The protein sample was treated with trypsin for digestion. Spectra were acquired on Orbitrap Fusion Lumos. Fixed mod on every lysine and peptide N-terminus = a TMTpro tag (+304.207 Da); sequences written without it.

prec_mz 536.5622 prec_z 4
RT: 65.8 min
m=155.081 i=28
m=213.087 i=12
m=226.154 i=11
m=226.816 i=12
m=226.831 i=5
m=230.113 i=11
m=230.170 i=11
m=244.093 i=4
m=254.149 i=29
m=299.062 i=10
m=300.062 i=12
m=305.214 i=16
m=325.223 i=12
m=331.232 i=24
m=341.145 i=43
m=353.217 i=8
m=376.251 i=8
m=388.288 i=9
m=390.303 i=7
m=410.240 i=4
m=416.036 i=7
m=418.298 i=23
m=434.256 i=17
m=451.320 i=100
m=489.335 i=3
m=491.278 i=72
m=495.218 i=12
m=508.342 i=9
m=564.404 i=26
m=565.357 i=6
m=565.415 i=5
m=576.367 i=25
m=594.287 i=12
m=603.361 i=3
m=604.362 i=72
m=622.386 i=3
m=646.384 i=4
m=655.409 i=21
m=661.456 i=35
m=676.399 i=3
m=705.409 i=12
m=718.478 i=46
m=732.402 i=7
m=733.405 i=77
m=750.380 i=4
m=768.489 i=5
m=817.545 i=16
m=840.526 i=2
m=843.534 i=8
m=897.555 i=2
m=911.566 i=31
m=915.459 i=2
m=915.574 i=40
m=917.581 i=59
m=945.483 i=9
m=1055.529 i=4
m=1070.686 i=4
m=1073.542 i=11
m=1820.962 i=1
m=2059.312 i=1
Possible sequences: {"EGIEPDQPGVVGPIK": "99%"}
PTMs: only the fixed ones
Formula: C84[13C]14H161N19[15N]4O29
Matched intensity: 67%
Backbone bonds with an ion: 11 of 14
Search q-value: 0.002
Observed mass: 2142.220 Da
What each peak is:
ion	m/z
internal-PG	155.081
internal-PD	213.087
internal-DQ	244.093
internal-PGV	254.149
cleaved tag	305.214
y3²⁺	331.232
internal-PDQ	341.145
internal-PGVV	353.217
internal-PGVVG	410.240
b1	434.256
y1	451.320
b2	491.278
internal-PDQPG	495.218
y2	564.404
a3	576.367
internal-PDQPGV	594.287
b3	604.362
y3	661.456
a4	705.409
y4	718.478
b4	733.405
y5	817.545
b6	945.483
b7-H2O	1055.529
y8	1070.686
b7	1073.542